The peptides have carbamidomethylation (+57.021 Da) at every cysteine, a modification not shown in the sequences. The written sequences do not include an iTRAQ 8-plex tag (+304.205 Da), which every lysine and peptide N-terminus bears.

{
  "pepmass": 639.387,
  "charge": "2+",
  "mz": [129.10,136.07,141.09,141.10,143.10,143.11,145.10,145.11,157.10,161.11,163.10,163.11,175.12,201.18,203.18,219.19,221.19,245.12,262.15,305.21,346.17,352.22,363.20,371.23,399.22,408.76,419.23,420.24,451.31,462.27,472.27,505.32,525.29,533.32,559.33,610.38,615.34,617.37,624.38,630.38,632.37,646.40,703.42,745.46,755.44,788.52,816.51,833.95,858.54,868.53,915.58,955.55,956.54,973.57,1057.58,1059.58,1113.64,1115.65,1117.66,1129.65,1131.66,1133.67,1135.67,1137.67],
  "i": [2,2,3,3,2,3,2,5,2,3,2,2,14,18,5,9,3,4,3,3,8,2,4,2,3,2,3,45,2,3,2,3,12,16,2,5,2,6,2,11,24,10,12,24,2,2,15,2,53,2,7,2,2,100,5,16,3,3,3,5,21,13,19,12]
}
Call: DIIGLVTSR
How sure: secure
Modified residues: only the fixed ones; Chemical formula: C49[13C]7H100N15[15N]O17; Calculated mass: 1276.7658 Da; Matched intensity: 46%; Bonds covered: 8 of 8; Neutral mass: 1276.759 Da
Identified fragments: {"y1": 175.12, "y2-17": 245.12, "y2": 262.15, "whole tag": 305.21, "y3-17": 346.17, "y3": 363.20, "int. GLVT": 371.23, "b1": 420.24, "y4": 462.27, "a2": 505.32, "b2": 533.32, "y6-17": 615.34, "precursor-18^2": 630.38, "y6": 632.37, "b3": 646.40, "b4": 703.42, "y7": 745.46, "a5": 788.52, "b5": 816.51, "y8": 858.54, "b6": 915.58}

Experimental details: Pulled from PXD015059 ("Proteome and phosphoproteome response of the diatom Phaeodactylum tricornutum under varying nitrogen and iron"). The sample analysed here came from Phaeodactylum tricornutum. Sample details: material: cells; fraction: fraction 4. Instrument | LTQ Orbitrap Velos.